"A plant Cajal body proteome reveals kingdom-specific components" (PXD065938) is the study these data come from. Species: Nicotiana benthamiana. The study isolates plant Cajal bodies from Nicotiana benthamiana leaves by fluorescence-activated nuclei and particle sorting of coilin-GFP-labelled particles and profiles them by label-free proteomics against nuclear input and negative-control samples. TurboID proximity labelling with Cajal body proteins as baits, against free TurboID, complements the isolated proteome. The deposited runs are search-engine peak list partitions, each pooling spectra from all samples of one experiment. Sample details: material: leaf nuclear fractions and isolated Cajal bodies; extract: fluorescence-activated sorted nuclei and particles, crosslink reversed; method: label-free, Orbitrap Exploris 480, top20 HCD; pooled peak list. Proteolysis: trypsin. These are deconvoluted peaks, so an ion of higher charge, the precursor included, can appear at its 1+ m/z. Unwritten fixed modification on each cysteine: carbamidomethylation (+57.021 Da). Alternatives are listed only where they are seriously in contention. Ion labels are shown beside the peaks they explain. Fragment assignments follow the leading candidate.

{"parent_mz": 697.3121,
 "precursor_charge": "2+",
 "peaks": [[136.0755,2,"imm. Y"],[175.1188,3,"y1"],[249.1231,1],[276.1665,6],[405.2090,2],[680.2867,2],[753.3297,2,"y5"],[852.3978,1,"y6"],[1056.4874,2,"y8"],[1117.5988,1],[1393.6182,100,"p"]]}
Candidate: SSYGFVHYYDR
Confidence in the match: probable, 90%
Mods: none
Monoisotopic mass: 1392.6099 Da
Cleavages seen: 4 of 10
Precursor neutral mass: 1392.610 Da